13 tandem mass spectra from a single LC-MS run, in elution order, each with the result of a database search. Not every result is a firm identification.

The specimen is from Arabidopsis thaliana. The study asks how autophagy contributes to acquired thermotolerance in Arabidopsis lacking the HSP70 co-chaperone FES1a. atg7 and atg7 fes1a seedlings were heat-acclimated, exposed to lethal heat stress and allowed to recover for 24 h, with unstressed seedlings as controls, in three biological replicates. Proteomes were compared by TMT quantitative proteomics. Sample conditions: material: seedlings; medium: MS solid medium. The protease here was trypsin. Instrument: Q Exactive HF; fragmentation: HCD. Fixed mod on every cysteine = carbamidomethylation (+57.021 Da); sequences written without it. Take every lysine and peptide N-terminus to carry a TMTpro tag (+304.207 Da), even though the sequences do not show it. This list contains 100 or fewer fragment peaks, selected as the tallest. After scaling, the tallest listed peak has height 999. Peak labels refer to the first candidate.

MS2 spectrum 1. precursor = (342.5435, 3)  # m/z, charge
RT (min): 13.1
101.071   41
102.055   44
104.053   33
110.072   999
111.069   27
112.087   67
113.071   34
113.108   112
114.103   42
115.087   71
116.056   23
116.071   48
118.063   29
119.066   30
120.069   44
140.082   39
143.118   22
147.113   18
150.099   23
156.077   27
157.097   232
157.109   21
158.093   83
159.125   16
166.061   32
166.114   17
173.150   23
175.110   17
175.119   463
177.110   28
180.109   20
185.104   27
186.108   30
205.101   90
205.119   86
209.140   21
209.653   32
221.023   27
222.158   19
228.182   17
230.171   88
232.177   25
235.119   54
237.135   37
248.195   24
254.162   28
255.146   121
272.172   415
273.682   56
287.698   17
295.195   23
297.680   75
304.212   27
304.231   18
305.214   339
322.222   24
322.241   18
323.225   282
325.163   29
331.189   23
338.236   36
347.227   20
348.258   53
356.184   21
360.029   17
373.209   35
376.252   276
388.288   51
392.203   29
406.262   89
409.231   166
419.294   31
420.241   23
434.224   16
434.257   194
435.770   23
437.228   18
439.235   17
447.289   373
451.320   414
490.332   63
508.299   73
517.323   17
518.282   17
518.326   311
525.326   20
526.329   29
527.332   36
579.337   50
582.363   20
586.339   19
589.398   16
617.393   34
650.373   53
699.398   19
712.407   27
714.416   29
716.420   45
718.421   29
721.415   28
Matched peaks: 110.072 is H immonium, 112.087 is R-NH3 immonium, 157.109 is y1-H2O, 158.093 is y1-NH3, 175.119 is y1, 205.119 is y3++, 209.140 is internal VH-CO, 235.119 is internal HP, 237.135 is internal VH, 254.162 is y2-H2O, 255.146 is y2-NH3, 272.172 is y2, 305.214 is tag ion, 348.258 is a1, 376.252 is b1, 392.203 is y3-NH3, 409.231 is y3, 419.294 is a2, 447.289 is b2, 490.332 is a3, 508.299 is y4, 518.326 is b3, 579.337 is y5, 589.398 is a4, 617.393 is b4, 650.373 is y6
ID: AAAVHPR
Chance of being right: 0.99
Modifications: only the fixed ones

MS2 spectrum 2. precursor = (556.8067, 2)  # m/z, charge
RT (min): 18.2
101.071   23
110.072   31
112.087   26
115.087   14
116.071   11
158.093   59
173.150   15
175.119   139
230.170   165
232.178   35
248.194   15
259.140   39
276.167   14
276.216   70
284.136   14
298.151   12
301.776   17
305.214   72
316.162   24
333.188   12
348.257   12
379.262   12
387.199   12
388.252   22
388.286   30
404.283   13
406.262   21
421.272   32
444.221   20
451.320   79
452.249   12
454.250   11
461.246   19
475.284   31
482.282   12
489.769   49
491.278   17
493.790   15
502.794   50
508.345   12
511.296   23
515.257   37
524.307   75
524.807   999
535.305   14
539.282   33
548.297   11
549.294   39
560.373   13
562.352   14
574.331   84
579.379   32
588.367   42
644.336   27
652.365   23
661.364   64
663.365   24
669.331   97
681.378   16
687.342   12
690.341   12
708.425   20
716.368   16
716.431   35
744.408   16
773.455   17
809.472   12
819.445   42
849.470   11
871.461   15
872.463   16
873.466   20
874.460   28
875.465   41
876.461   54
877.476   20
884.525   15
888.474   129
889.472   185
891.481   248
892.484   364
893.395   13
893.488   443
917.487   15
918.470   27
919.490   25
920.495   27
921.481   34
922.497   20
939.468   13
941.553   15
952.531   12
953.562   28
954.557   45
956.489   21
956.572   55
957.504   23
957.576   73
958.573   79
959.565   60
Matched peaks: 101.071 is Q immonium, 112.087 is R-NH3 immonium, 158.093 is y1-NH3, 175.119 is y1, 259.140 is y2-NH3, 276.167 is y2, 305.214 is tag ion, 316.162 is y3-NH3, 333.188 is y3, 444.221 is y4-NH3, 452.249 is b1, 461.246 is y4, 475.284 is b2-CH4SO, 524.807 is precursor-CH4SO++, 539.282 is b2, 548.297 is precursor-NH3++, 574.331 is y5, 588.367 is b3-CH4SO, 644.336 is y6-NH3, 652.365 is b3, 661.364 is y6, 716.431 is b4-CH4SO
ID: M(+15.99)SLQGTR
Chance of being right: 0.90
Modifications: oxidation on M1

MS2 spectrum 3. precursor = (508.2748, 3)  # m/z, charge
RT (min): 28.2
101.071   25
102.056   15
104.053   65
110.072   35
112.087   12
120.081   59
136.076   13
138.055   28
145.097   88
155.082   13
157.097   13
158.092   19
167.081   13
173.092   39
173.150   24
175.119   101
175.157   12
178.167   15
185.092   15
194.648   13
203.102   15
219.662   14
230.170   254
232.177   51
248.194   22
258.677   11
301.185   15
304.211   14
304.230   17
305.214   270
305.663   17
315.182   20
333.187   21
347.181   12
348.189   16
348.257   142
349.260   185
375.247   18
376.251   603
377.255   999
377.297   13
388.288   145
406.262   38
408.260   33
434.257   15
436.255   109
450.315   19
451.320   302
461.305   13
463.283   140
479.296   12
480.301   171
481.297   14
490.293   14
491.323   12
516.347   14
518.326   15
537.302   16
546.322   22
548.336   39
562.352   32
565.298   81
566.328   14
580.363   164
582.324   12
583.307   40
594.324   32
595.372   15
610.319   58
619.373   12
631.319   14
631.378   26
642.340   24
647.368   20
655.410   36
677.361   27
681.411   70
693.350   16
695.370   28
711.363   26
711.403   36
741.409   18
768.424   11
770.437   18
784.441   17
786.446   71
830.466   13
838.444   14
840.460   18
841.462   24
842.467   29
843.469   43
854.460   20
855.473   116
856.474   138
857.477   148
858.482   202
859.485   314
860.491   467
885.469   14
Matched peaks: 102.056 is E immonium, 104.053 is M immonium, 305.214 is tag ion, 406.262 is b1, 451.320 is y1, 463.283 is b2, 562.352 is y2-H2O, 566.328 is a3, 580.363 is y2, 594.324 is b3, 677.361 is b4-H2O, 681.411 is y3, 695.370 is b4
ID: TGMTM(+15.99)TEK
Chance of being right: 0.55
Lower-ranked matches: TGM(+15.99)TMTEK (prob. 0.30)

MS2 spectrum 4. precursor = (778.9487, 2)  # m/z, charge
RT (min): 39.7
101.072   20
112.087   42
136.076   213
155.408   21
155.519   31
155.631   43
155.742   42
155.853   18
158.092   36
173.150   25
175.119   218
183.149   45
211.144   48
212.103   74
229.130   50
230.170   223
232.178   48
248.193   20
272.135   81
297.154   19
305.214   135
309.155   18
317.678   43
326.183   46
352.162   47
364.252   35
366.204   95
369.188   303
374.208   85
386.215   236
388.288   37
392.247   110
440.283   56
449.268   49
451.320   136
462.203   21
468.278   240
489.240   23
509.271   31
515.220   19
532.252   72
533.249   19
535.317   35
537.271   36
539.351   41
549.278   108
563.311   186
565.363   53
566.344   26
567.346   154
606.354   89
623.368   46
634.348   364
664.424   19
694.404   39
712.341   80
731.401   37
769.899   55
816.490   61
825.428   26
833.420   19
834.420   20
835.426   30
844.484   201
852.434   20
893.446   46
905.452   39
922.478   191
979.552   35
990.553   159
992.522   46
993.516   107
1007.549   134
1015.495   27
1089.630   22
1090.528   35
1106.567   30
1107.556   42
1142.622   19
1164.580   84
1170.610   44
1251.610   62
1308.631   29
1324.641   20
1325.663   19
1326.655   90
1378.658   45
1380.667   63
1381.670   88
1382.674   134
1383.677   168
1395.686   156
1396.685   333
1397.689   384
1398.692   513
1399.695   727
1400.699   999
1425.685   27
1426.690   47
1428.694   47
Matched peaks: 101.072 is Q immonium, 136.076 is Y immonium, 305.214 is tag ion, 440.283 is a1, 451.320 is y1, 468.278 is b1, 539.351 is a2, 566.344 is y2, 567.346 is b2, 623.368 is y3, 694.404 is y4, 990.553 is y7, 1089.630 is y8
ID: YVPAQAGDK
Chance of being right: 0.90
Modifications: only the fixed ones
Apparently also in the isolation window: SGNAPIYYPNR (2+), giving 175.119 is y1, 386.215 is y3, 449.268 is b2, 549.278 is y4, 563.311 is b3, 634.348 is b4, 712.341 is y5, 731.401 is b5, 825.428 is y6, 844.484 is b6, 922.478 is y7, 993.516 is y8, 1007.549 is b7, 1107.556 is y9, 1164.580 is y10, 1170.610 is b8

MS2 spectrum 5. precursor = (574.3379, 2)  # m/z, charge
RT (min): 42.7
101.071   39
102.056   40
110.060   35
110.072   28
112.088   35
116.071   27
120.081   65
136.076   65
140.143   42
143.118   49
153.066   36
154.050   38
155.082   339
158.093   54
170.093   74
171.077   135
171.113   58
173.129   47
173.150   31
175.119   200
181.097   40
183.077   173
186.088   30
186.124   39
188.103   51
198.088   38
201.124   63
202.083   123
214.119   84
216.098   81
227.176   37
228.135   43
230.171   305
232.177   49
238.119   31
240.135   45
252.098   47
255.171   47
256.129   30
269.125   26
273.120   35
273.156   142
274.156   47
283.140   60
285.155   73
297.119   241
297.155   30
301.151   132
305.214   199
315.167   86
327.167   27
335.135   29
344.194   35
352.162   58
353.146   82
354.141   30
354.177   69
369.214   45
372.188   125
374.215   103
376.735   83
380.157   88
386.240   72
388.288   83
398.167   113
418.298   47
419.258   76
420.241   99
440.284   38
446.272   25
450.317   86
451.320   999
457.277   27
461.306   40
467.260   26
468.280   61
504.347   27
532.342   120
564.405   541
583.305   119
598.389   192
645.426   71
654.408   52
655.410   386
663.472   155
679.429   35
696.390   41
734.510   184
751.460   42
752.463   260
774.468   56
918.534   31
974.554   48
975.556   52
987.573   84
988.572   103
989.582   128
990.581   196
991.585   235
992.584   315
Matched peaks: 101.071 is Q immonium, 102.056 is E immonium, 112.088 is R-NH3 immonium, 158.093 is y1-NH3, 175.119 is y1, 305.214 is tag ion, 374.215 is y3, 419.258 is b1, 504.347 is a2, 532.342 is b2, 645.426 is b3, 774.468 is b4
ID: NLLEQAR
Chance of being right: 0.90
Modifications: only the fixed ones

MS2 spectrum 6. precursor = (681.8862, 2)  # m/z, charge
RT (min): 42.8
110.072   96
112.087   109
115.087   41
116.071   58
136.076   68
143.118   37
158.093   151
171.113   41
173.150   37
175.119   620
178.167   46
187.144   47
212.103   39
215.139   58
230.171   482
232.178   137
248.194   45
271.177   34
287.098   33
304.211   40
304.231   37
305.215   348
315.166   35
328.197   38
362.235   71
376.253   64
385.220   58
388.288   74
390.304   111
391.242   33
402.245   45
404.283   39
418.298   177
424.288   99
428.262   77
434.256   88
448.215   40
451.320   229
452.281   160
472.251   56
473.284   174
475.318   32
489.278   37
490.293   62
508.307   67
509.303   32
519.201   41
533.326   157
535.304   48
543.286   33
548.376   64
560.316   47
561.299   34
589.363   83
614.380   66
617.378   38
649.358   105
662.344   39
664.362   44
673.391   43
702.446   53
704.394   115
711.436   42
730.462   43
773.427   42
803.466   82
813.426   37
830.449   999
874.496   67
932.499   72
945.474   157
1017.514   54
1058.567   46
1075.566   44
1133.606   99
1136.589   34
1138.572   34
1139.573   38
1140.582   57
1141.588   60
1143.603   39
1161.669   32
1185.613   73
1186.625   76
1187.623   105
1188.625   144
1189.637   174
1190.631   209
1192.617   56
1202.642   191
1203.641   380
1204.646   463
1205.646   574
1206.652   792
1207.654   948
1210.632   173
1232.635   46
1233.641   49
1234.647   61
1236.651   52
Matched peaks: 112.087 is R-NH3 immonium, 158.093 is y1-NH3, 175.119 is y1, 271.177 is y2-NH3, 287.098 is internal DGGG, 305.215 is tag ion, 315.166 is internal GVAS, 328.197 is y3-NH3, 385.220 is y4-NH3, 390.304 is a1, 402.245 is y4, 418.298 is b1, 472.251 is y5-NH3, 489.278 is y5, 533.326 is b2, 543.286 is y6-NH3, 560.316 is y6, 704.394 is b5, 773.427 is y9, 803.466 is b6, 813.426 is y10-NH3, 830.449 is y10, 874.496 is b7, 945.474 is y11, 1075.566 is b10
ID: LDGGGVASGGLR
Chance of being right: 0.99
Modifications: only the fixed ones

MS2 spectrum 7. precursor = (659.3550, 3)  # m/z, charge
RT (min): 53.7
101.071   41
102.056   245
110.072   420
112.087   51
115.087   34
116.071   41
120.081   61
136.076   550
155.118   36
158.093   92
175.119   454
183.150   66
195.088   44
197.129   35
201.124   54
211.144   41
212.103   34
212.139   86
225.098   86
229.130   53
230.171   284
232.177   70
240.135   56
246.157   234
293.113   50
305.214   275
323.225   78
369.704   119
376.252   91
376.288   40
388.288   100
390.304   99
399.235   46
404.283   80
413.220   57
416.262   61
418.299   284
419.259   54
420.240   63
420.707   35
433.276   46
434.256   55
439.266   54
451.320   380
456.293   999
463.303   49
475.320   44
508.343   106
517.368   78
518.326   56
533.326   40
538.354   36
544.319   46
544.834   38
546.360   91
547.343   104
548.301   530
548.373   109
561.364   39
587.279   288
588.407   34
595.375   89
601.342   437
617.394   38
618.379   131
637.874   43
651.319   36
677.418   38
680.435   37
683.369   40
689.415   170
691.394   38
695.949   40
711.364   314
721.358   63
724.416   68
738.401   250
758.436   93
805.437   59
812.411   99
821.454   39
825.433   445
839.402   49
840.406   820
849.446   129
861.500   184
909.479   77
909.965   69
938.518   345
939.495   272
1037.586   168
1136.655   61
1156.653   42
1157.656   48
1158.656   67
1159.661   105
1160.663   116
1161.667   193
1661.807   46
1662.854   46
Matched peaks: 101.071 is Q immonium, 102.056 is E immonium, 110.072 is H immonium, 112.087 is R-NH3 immonium, 136.076 is Y immonium, 158.093 is y1-NH3, 175.119 is y1, 195.088 is internal HG, 201.124 is internal LS, 225.098 is internal SH, 293.113 is internal YE, 305.214 is tag ion, 369.704 is y7++, 376.252 is b1, 399.235 is y4-NH3, 413.220 is y8++, 416.262 is y4, 433.276 is b2, 544.319 is y5, 548.301 is b3, 601.342 is y6, 683.369 is a4, 711.364 is b4, 738.401 is y7, 812.411 is a5, 825.433 is y8, 840.406 is b5, 938.518 is y9, 1037.586 is y10, 1136.655 is y11
ID: AGDYEVVLSHGQAGIR
Chance of being right: 0.99
Modifications: only the fixed ones

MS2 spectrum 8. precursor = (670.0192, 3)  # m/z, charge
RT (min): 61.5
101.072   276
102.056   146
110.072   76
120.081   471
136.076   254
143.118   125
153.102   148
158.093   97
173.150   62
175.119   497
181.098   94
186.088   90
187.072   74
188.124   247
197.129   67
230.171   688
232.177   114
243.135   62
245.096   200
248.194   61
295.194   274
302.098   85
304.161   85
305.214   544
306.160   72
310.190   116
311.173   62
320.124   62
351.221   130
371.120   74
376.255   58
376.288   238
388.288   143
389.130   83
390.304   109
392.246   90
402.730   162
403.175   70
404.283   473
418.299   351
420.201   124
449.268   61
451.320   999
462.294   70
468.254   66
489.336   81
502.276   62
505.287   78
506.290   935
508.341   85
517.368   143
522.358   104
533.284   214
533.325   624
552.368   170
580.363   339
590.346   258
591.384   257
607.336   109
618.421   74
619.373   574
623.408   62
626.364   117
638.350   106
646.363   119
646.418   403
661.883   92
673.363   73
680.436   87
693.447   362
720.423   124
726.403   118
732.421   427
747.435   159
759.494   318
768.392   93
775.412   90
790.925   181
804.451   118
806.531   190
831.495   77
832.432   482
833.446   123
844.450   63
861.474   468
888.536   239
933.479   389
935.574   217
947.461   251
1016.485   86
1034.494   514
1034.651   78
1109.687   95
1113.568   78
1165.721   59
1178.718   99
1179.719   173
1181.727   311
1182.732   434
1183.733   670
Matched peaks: 102.056 is E immonium, 136.076 is Y immonium, 158.093 is y1-NH3, 175.119 is y1, 304.161 is y2, 305.214 is tag ion, 390.304 is a1, 418.299 is b1, 489.336 is b2, 673.363 is y6, 732.421 is b5, 831.495 is b6, 933.479 is y8, 1113.568 is y10-CH4SO
ID: IAGADVPM(+15.99)PYAANLER
Chance of being right: 0.90
Modifications: oxidation on M8

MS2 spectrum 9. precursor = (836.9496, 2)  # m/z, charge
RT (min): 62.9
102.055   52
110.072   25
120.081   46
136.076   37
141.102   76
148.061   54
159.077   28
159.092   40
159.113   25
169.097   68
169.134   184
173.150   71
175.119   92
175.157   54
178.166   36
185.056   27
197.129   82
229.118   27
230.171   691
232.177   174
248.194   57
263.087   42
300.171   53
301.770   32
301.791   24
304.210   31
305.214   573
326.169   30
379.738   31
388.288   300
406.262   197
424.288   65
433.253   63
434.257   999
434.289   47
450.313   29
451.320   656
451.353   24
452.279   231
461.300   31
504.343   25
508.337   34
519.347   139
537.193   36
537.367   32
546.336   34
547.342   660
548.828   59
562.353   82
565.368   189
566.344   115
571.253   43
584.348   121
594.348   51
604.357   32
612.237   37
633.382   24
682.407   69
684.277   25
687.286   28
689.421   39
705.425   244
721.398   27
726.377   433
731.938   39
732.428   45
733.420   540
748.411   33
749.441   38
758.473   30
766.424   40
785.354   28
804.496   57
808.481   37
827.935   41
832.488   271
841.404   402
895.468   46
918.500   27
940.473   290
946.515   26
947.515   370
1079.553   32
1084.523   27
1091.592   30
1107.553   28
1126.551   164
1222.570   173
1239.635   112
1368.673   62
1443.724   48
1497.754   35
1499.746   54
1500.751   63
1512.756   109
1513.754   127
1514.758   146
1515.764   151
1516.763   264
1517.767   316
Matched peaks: 102.055 is E immonium, 159.092 is W immonium, 300.171 is internal LW, 305.214 is tag ion, 406.262 is a1, 434.257 is b1, 434.289 is y1-NH3, 451.320 is y1, 519.347 is a2, 547.342 is b2, 566.344 is y2, 705.425 is a3, 726.377 is y3, 733.420 is b3, 804.496 is a4, 827.935 is precursor-H2O++, 832.488 is b4, 841.404 is y4, 940.473 is y5, 947.515 is b5, 1079.553 is a6, 1107.553 is b6, 1126.551 is y6, 1222.570 is b7, 1239.635 is y7
ID: ELWVDCDK
Chance of being right: 0.99
Modifications: only the fixed ones

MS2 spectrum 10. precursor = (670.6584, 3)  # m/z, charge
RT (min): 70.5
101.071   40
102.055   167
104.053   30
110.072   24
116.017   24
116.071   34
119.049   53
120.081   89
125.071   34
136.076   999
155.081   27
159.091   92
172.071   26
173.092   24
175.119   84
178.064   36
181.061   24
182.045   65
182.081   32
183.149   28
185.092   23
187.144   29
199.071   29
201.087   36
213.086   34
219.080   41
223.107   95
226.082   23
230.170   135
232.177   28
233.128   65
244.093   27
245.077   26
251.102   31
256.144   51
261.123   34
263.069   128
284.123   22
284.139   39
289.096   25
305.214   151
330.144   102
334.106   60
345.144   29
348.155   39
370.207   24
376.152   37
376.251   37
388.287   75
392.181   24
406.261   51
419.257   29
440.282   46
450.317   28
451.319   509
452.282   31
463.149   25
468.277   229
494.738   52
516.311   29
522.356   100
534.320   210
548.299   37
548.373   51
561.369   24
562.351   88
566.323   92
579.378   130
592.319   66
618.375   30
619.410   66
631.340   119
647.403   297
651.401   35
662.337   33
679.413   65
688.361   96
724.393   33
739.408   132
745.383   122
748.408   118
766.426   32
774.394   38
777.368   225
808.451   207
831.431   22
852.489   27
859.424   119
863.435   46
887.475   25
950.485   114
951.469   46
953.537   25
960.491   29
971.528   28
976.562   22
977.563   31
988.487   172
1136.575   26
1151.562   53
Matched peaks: 102.055 is E immonium, 120.081 is F immonium, 159.091 is W immonium, 175.119 is y1, 305.214 is tag ion, 419.257 is b2, 548.299 is b3, 592.319 is y5, 662.337 is b5, 748.408 is y7, 777.368 is b6, 863.435 is y8
ID: GGEGGDPWSDGVFNGVR
Chance of being right: 0.90
Modifications: only the fixed ones
Apparently also in the isolation window: YYGGNEYIDM(+15.99)AETLCQK (4+), giving 451.319 is y1, 579.378 is y2, 631.340 is b2, 688.361 is b3, 739.408 is y3, 745.383 is b4, 852.489 is y4, 859.424 is b5, 953.537 is y5

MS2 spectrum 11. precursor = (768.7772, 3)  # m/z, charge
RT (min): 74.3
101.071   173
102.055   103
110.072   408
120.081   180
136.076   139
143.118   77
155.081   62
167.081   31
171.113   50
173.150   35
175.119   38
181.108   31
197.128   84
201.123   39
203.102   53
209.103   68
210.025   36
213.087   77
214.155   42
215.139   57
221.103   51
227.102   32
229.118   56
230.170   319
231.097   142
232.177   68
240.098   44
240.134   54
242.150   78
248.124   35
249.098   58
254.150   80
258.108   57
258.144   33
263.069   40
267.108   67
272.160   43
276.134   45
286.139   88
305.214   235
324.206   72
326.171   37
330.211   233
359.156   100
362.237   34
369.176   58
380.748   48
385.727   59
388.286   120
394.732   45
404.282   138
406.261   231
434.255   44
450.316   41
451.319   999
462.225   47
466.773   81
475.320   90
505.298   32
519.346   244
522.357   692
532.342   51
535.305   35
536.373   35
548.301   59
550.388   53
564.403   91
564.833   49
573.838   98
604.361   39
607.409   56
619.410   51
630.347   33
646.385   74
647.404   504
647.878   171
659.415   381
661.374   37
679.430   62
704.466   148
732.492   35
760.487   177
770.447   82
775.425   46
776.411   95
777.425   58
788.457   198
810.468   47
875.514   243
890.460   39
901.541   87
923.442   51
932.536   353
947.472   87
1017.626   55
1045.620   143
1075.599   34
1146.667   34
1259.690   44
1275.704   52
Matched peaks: 101.071 is Q immonium, 102.055 is E immonium, 110.072 is H immonium, 143.118 is internal GI-CO, 171.113 is internal GI, 181.108 is internal HA-CO, 197.128 is internal IT-H2O, 201.123 is internal ID-CO, 203.102 is internal TE-CO, 209.103 is internal HA, 213.087 is internal TE-H2O, 214.155 is internal LQ-CO, 215.139 is internal IT, 229.118 is internal ID, 231.097 is internal TE, 240.098 is internal EQ-H2O, 242.150 is internal LQ, 249.098 is internal EH-H2O, 254.150 is internal GIT-H2O, 258.108 is internal EQ, 267.108 is internal EH, 272.160 is internal GIT, 286.139 is internal IDG, 305.214 is tag ion, 330.211 is y3++, 359.156 is internal TEQ, 385.727 is y4-H2O++, 394.732 is y4++, 406.261 is b1, 451.319 is y1, 519.346 is b2, 522.357 is y2, 619.410 is a3, 630.347 is y8++, 647.404 is b3, 659.415 is y3, 732.492 is a4, 760.487 is b4, 770.447 is y4-H2O, 788.457 is y4, 875.514 is b5, 901.541 is y5, 932.536 is b6, 1017.626 is a7, 1045.620 is b7, 1146.667 is b8, 1259.690 is y8, 1275.704 is b9
ID: TLQIDGITEQIEHAK
Chance of being right: 0.99
Modifications: only the fixed ones

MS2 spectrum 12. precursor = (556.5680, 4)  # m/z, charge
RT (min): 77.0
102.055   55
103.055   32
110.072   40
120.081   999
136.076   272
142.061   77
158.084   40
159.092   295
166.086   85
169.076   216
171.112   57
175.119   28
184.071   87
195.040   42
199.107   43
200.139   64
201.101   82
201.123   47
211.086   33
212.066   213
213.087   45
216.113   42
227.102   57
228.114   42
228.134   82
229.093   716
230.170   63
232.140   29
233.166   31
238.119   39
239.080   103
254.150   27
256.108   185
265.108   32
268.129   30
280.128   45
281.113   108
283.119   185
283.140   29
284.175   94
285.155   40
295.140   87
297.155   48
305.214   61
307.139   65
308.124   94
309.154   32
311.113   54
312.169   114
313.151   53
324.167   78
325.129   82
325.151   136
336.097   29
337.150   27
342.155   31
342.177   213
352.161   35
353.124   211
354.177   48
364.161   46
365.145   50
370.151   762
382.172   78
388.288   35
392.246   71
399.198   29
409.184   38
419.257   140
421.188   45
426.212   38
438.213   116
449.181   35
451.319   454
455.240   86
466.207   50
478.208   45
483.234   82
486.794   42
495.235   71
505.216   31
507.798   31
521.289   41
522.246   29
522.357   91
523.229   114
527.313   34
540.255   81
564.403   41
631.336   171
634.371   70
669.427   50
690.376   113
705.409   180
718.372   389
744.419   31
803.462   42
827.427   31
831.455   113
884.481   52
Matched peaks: 102.055 is E immonium, 120.081 is F immonium, 305.214 is tag ion, 419.257 is b1, 451.319 is y1, 522.357 is y2, 631.336 is b3, 669.427 is y3, 744.419 is b4, 884.481 is b6-H2O
ID: NPDLASLVVDPEFAK
Chance of being right: 0.90
Modifications: only the fixed ones

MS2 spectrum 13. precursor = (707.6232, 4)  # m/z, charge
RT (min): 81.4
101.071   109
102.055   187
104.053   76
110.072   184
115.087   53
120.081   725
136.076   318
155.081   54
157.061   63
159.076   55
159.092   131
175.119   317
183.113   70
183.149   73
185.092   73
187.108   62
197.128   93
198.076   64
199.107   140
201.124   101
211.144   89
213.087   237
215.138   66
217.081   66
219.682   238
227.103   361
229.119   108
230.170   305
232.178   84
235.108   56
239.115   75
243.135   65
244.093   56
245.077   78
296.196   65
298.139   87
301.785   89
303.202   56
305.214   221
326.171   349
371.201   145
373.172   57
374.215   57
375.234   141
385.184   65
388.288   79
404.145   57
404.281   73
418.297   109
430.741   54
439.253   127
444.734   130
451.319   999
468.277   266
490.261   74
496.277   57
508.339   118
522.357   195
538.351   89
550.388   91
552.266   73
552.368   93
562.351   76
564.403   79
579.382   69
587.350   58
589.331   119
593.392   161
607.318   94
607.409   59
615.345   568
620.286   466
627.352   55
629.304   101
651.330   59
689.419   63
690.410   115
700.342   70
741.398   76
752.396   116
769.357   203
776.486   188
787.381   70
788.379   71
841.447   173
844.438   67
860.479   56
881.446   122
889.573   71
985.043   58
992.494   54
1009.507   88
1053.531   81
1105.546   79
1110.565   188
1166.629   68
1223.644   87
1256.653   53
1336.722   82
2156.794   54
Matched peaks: 101.071 is Q immonium, 102.055 is E immonium, 120.081 is F immonium, 136.076 is Y immonium, 175.119 is y1, 305.214 is tag ion, 326.171 is internal PDL, 375.234 is y3, 468.277 is b1, 490.261 is y4, 552.266 is internal PEPDL, 587.350 is a2, 589.331 is y5, 615.345 is b2, 752.396 is y6, 841.447 is b4, 881.446 is y7, 1009.507 is y8, 1053.531 is b6, 1110.565 is y9, 1223.644 is y10, 1336.722 is y11
ID: YFPEPDLPEVILTQEYVDSIR
Chance of being right: 0.99
Modifications: only the fixed ones | Protein: Glutamyl-tRNA(Gln) amidotransferase subunit B, chloroplastic/mitochondrial (GATB, Q9FV81)